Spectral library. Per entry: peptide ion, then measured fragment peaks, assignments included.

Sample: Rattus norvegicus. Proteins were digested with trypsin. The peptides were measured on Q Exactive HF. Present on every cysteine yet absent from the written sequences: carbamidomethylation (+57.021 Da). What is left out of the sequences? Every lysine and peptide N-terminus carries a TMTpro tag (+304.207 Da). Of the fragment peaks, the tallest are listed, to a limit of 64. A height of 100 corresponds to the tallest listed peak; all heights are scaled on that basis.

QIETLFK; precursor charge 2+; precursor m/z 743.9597
110.071 <37>, 120.081 <14> [immonium F], 136.076 <5>, 159.092 <7>, 175.119 <6>, 230.170 <25>, 232.177 <8>, 233.180 <12>, 263.139 <14>, 305.214 <31> [whole tag]
323.225 <22>, 348.257 <8>, 388.288 <12>, 405.278 <9> [a1+], 406.262 <5>, 418.298 <5>, 433.273 <42> [b1+], 436.254 <7>, 451.320 <44> [y1+], 507.310 <10>
518.362 <6> [a2+], 546.357 <18> [b2+], 563.331 <6>, 564.403 <7>, 598.388 <26> [y2+], 663.400 <9>, 675.400 <27> [b3+], 686.351 <9>, 711.473 <19> [y3+], 758.437 <6> [b4-H2O+]
762.432 <7>, 776.447 <33> [b4+], 785.419 <8>, 808.526 <15>, 812.520 <18> [y4+], 861.536 <6> [a5+], 871.520 <9> [b5-H2O+], 889.531 <27> [b5+], 941.563 <17> [y5+], 992.511 <8>
996.523 <6>, 1008.606 <5> [a6+], 1013.505 <13>, 1036.602 <15> [b6+], 1054.618 <6>, 1054.648 <15> [y6+], 1064.550 <8>, 1067.559 <7>, 1082.613 <11>, 1126.589 <8>
1130.688 <6>, 1153.650 <23>, 1182.707 <5>, 1224.688 <11>, 1226.738 <5>, 1254.746 <5>, 1257.751 <6>, 1308.760 <8>, 1311.772 <12>, 1314.777 <6>
1325.777 <49>, 1329.790 <100>, 1415.826 <5>, 1486.914 <92> [parent+]
Confidence: 99%

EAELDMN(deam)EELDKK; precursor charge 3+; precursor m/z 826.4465
110.071 <6>, 120.081 <4>, 138.055 <5>, 175.119 <4>, 230.170 <13>, 232.177 <5>, 233.180 <10>, 305.215 <12> [whole tag], 323.225 <15>, 348.257 <4>
388.289 <6>, 434.257 <12> [b1+], 451.320 <20> [y1+], 505.294 <6> [b2+], 550.389 <3>, 634.337 <14> [b3+], 723.487 <9>, 726.497 <3>, 727.500 <5>, 747.422 <8> [b4+]
862.448 <33> [b5+], 883.622 <19> [y2+], 993.489 <10> [b6+], 998.650 <6> [y3+], 1011.501 <3>, 1050.575 <5>, 1108.515 <22> [b7+], 1111.734 <6> [y4+], 1178.636 <5>, 1209.684 <11>
1212.694 <14>, 1232.631 <5>, 1237.560 <4> [b8+], 1240.777 <6> [y5+], 1291.719 <5>, 1305.707 <8>, 1324.712 <6>, 1327.722 <5>, 1366.595 <3> [b9+], 1369.819 <29> [y6+]
1423.752 <3>, 1451.750 <9>, 1454.749 <6>, 1458.761 <8>, 1484.847 <14> [y7+], 1493.731 <5>, 1520.771 <6>, 1538.780 <6>, 1594.709 <10> [b11+], 1615.886 <14> [y8+]
1844.000 <5> [y10+], 2044.075 <8> [y12+], 2139.034 <3>, 2156.057 <11>, 2163.073 <9>, 2173.125 <6>, 2246.150 <6>, 2299.178 <22>, 2317.191 <83>, 2321.204 <55>
2346.196 <6>, 2368.332 <3>, 2459.312 <5>, 2477.325 <100> [parent+]
Confidence: 99%

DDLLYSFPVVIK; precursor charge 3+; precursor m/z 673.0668
120.081 <69> [immonium F], 136.076 <44> [immonium Y], 159.092 <3>, 169.134 <30> [internal PV-CO], 197.128 <29> [internal PV], 207.113 <3>, 230.170 <7>, 233.092 <8>, 233.180 <4>, 245.128 <3> [internal FP]
296.197 <14> [internal PVV], 305.214 <9> [whole tag], 346.176 <4>, 348.257 <5>, 388.289 <7>, 420.241 <4> [b1+], 451.320 <63> [y1+], 469.270 <3>, 497.263 <3>, 535.268 <26> [b2+]
555.308 <4>, 564.404 <58> [y2+], 588.404 <4>, 598.388 <3>, 620.357 <3> [a3+], 648.353 <75> [b3+], 655.408 <7>, 663.473 <50> [y3+], 668.393 <5>, 717.447 <13>
726.447 <3>, 733.442 <8> [a4+], 735.400 <8>, 753.410 <10>, 761.437 <100> [b4+], 762.539 <14> [y4+], 783.439 <5>, 841.473 <4>, 848.485 <10>, 859.594 <48> [y5+]
866.494 <7>, 896.504 <4> [a5+], 924.500 <25> [b5+], 937.529 <3>, 983.538 <3> [a6+], 993.521 <62> [b6-H2O+], 1011.532 <26> [b6+], 1034.551 <11>, 1064.588 <3>, 1100.540 <4>
1108.552 <3>, 1123.680 <10>, 1130.607 <6> [a7+], 1140.590 <15> [b7-H2O+], 1158.600 <10> [b7+], 1207.768 <5>, 1236.763 <19>, 1349.847 <10>, 1576.956 <13>, 1697.914 <4>
1704.931 <4>, 1857.042 <16>, 1861.055 <15>, 2017.181 <18> [parent+]
Confidence: 99%

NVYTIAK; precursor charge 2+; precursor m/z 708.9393
110.071 <37>, 120.081 <6>, 136.076 <17> [immonium Y], 157.097 <5>, 167.081 <5>, 175.119 <14>, 179.170 <6>, 185.092 <7>, 201.123 <4>, 230.170 <25>
232.177 <8>, 233.180 <16>, 305.215 <31> [whole tag], 323.225 <34>, 330.145 <8>, 348.155 <8>, 348.257 <7>, 388.288 <13>, 406.262 <8>, 418.299 <16>
419.257 <23> [b1+], 440.284 <6>, 451.320 <37> [y1+], 490.331 <9> [a2+], 518.326 <20> [b2+], 522.357 <26> [y2+], 555.357 <4>, 635.442 <14> [y3+], 653.396 <5> [a3+], 681.389 <25> [b3+]
736.489 <19> [y4+], 738.410 <5>, 764.426 <6> [b4-H2O+], 782.437 <30> [b4+], 805.427 <4>, 877.504 <14> [b5-H2O+], 895.521 <21> [b5+], 899.552 <20> [y5+], 956.517 <38>, 966.559 <18> [b6+]
998.624 <6> [y6+], 1069.601 <4>, 1073.581 <6>, 1087.630 <6>, 1089.642 <4>, 1112.667 <6>, 1184.699 <5>, 1187.711 <4>, 1233.709 <23>, 1238.719 <7>
1242.725 <9>, 1255.585 <19>, 1255.733 <72>, 1259.597 <15>, 1259.745 <74>, 1346.792 <11>, 1399.845 <5>, 1416.873 <100> [parent+], 1429.830 <10>, 1447.841 <14>
1693.907 <13>, 1909.980 <15>, 1963.128 <20>, 1967.143 <18>
Confidence: 99%

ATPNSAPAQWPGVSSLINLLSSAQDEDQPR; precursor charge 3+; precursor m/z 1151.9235
138.055 <31>, 144.066 <6>, 155.081 <6> [internal PG], 159.092 <18> [immonium W], 168.066 <11>, 169.097 <6> [internal AP], 175.119 <6> [y1+], 186.076 <17>, 186.124 <7>, 204.087 <31>
254.148 <9> [internal PGV], 272.172 <16> [y2+], 274.092 <12>, 297.156 <28> [internal PAQ], 341.182 <6> [internal PGVS], 348.257 <7> [a1+], 366.140 <8>, 376.252 <8> [b1+], 379.211 <5>, 400.231 <22> [y3+]
451.320 <8>, 477.300 <21> [b2+], 483.235 <5> [internal PAQW], 515.257 <5> [y4+], 541.299 <6> [internal PGVSSL], 644.299 <11> [y5+], 654.384 <6>, 688.396 <8> [b4+], 757.418 <5> [b5-H2O+], 759.326 <9> [y6+]
768.424 <6>, 775.427 <20> [b5+], 809.449 <5>, 818.471 <13> [a6+], 828.452 <19> [b6-H2O+], 835.504 <7>, 840.393 <7>, 846.464 <100> [b6+], 881.509 <11>, 887.383 <12> [y7+]
922.533 <10>, 939.460 <17>, 947.492 <5>, 958.423 <17> [y8+], 1014.554 <15> [b8+], 1045.456 <26> [y9+], 1063.547 <10> [y20++], 1069.497 <10>, 1124.591 <5>, 1132.487 <48> [y10+]
1141.524 <5>, 1141.538 <12>, 1142.614 <44> [b9+], 1245.569 <34> [y11+], 1284.703 <8>, 1300.697 <9> [a10+], 1328.692 <69> [b10+], 1358.656 <14> [y12+], 1472.700 <28> [y13+], 1585.780 <14> [y14+]
1786.875 <11>, 1873.942 <6>, 2126.075 <15> [y20+], 2432.337 <12>
Confidence: 99%

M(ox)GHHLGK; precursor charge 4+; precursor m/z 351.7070
110.071 <100> [immonium H], 115.052 <3>, 118.062 <2>, 153.111 <2>, 167.093 <2> [internal GH-CO], 178.061 <3>, 180.632 <5>, 194.648 <2>, 195.087 <4> [internal GH], 209.143 <3>
223.155 <5> [internal HL-CO], 226.163 <4> [y1++], 230.170 <3>, 231.136 <4>, 233.180 <3>, 240.468 <2>, 248.194 <3>, 251.150 <5> [internal HL], 251.204 <2>, 258.098 <3>
275.125 <4> [internal HH], 304.210 <2>, 305.214 <47> [whole tag], 314.136 <7>, 322.241 <2>, 323.224 <2>, 332.146 <4> [internal GHH], 370.200 <2>, 388.251 <3>, 388.287 <4>
405.278 <5>, 445.273 <4> [b2-CH4SO+], 451.320 <21> [y1+], 452.250 <2> [b1+], 474.263 <2>, 507.338 <3>, 508.341 <57> [y2+], 509.271 <2> [b2+], 526.312 <2>, 538.342 <1>
551.327 <2>, 554.336 <19>, 581.327 <1>, 582.331 <32> [b3-CH4SO+], 597.346 <2>, 618.335 <11> [a3+], 621.425 <15> [y3+], 646.330 <19> [b3+], 664.373 <1>, 691.395 <14>
719.390 <13> [b4-CH4SO+], 737.383 <6>, 755.393 <23> [a4+], 758.484 <13> [y4+], 783.388 <12> [b4+], 889.496 <2> [b6-CH4SO+], 895.543 <5> [y5+], 917.526 <3>, 952.564 <5> [y6+], 1008.571 <4>
1035.598 <5>, 1107.638 <2>, 1110.644 <2>, 1339.807 <5>
Confidence: 99%